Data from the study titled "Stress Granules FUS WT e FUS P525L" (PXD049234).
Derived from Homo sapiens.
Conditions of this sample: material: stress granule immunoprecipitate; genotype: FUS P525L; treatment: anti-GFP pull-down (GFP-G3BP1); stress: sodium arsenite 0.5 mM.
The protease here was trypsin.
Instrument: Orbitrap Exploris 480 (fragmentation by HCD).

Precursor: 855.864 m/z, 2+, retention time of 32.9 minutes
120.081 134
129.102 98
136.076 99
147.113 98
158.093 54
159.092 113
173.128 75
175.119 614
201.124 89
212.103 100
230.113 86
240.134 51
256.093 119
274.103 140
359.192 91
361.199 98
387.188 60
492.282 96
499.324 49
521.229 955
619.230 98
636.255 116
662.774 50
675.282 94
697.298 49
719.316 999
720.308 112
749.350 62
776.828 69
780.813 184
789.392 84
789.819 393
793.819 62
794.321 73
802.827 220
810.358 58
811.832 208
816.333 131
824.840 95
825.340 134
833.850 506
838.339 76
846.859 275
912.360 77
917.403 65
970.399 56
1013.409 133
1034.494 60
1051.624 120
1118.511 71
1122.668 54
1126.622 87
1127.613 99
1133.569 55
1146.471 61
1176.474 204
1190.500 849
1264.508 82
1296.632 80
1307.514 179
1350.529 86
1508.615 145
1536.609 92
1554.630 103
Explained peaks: no assignments
Plausible peptides: unassigned